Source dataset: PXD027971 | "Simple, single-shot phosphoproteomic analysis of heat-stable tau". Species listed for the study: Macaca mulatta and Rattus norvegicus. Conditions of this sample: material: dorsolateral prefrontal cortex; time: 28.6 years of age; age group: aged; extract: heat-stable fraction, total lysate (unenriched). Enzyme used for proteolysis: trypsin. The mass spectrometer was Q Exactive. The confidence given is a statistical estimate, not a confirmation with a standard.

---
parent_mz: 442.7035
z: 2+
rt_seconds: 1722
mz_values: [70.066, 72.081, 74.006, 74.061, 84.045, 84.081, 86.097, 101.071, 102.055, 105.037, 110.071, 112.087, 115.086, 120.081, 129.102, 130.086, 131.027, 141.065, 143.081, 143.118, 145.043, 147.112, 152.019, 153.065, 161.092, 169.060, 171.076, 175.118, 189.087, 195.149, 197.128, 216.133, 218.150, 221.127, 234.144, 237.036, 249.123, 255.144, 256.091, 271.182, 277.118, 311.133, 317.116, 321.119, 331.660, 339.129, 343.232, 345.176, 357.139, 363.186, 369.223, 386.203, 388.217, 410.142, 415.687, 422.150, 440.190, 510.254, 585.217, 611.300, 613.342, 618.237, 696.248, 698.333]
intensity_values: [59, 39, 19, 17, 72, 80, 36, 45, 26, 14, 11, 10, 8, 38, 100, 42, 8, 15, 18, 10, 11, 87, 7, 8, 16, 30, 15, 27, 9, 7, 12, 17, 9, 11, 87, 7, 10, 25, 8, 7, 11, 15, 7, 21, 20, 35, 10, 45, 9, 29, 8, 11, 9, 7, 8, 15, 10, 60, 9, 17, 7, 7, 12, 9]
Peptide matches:
1. EGSTFESK (0.99)
Mods: none
Calculated monoisotopic mass: 883.3923 Da
Precursor error: +0.1 ppm
Explained intensity: 53%
Cleavages seen: 6 of 7
Observed mass: 883.392 Da
Assignments: 74.061 imm. T, 84.045 imm. E-H2O, 84.081 imm. K-NH3, 102.055 a1, 120.081 imm. F, 129.102 y1-H2O, 130.086 y1-NH3, 147.112 y1, 169.060 b2-H2O, 216.133 y2-H2O, 234.144 y2, 256.091 b3-H2O, 345.176 y3-H2O, 357.139 b4-H2O, 363.186 y3, 510.254 y4, 611.300 y5, 698.333 y6